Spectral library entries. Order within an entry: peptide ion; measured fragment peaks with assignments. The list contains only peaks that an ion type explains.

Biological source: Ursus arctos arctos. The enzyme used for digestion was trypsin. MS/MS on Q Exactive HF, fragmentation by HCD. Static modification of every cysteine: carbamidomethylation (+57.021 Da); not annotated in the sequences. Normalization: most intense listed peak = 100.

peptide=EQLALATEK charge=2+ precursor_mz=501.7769
84.045 34 Imm-E-H2O
84.081 16 Imm-K-NH3
86.097 100 Imm-L/I
101.071 7 Imm-Q
102.055 29 a1
129.102 30 y1-H2O
130.087 9 y1-NH3
147.113 21 y1
155.081 3 internal-AT-H2O
157.133 8 internal-LA-CO
173.092 4 internal-AT
185.128 14 internal-LA
240.098 63 b2-H2O
241.079 8 b2-NH3
258.108 20 b2
258.144 15 y2-H2O
276.155 17 y2
298.211 4 internal-LAL
353.182 50 b3-H2O
357.213 4 internal-ALAT
377.203 34 y3
424.219 14 b4-H2O
428.251 5 y8-H2O++
430.229 11 y4-H2O
448.240 50 y4
543.314 5 y5-H2O
561.325 46 y5
614.351 4 y6-H2O
632.362 66 y6
727.432 3 y7-H2O
745.447 40 y7
856.474 4 y8-NH3
Chance of being right: 99%

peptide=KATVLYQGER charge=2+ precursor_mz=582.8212
84.045 6 Imm-E-H2O
84.081 100 Imm-K-NH3
86.097 7 Imm-L/I
101.071 5 Imm-Q
101.108 8 a1
136.076 7 Imm-Y
175.119 12 y1
182.129 5 b2-H2O
183.113 8 b2-NH3
200.139 15 b2
301.187 4 b3
361.183 6 y3
472.215 4 y4-NH3
489.242 8 y4
573.817 6 prec-H2O++
652.305 34 y5
765.389 48 y6
864.457 25 y7
947.497 5 y8-H2O
965.505 52 y8
1018.535 4 y9-H2O
1036.543 41 y9
Chance of being right: 99%

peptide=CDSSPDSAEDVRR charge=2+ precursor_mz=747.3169
112.087 4 Imm-R-NH3
133.043 11 a1
175.119 26 y1
213.087 4 internal-PD
248.071 3 a2
276.065 21 b2
300.119 3 internal-SPD
345.086 7 b3-H2O
363.097 14 b3
412.278 2 y3-H2O
413.262 4 y3-NH3
416.717 50 y7++
422.131 2 a4
430.288 29 y3
432.118 12 b4-H2O
450.128 8 b4
514.243 7 y9-NH3++
522.757 24 y9++
528.290 4 y4-NH3
545.316 7 y4
557.268 2 y10-H2O++
566.274 8 y10++
600.783 7 y11-H2O++
609.789 100 y11++
615.225 9 internal-PDSAED
657.334 4 y5-NH3
667.304 3 y12++
728.365 3 y6-NH3
738.313 19 prec-H2O++
738.808 31 prec-NH3++
814.418 6 y7-H2O
815.404 7 y7-NH3
832.427 16 y7
930.429 4 y8-NH3
947.456 2 y8
1026.495 4 y9-H2O
1027.481 22 y9-NH3
1044.501 12 y9
1064.349 4 b10
1114.513 4 y10-NH3
1201.549 4 y11-NH3
1319.520 7 b12
Chance of being right: 99%

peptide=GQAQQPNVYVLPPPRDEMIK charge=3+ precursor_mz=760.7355
169.061 11 b2-NH3
186.088 27 b2
200.104 9 internal-QA
212.104 16 internal-PN
239.115 3 b3-H2O
240.098 6 b3-NH3
257.125 15 b3
263.141 3 internal-VY
311.172 18 internal-PNV
328.162 5 internal-QAQ
368.157 7 b4-NH3
385.184 7 b4
474.237 12 internal-PNVY
496.219 3 b5-NH3
513.245 4 b5
533.276 5 y9-NH3++
541.789 13 y9++
573.305 13 internal-PNVYV
598.331 3 y10++
686.391 8 internal-PNVYVL
729.398 3 y12++
884.480 15 y15++
888.467 3 y7
939.507 8 y16-H2O++
985.516 11 y8
1064.564 3 y9-H2O
1065.550 4 y9-NH3
1082.570 100 y9
1195.654 22 y10
1294.723 12 y11
1457.790 12 y12
1767.952 3 y15
Chance of being right: 99%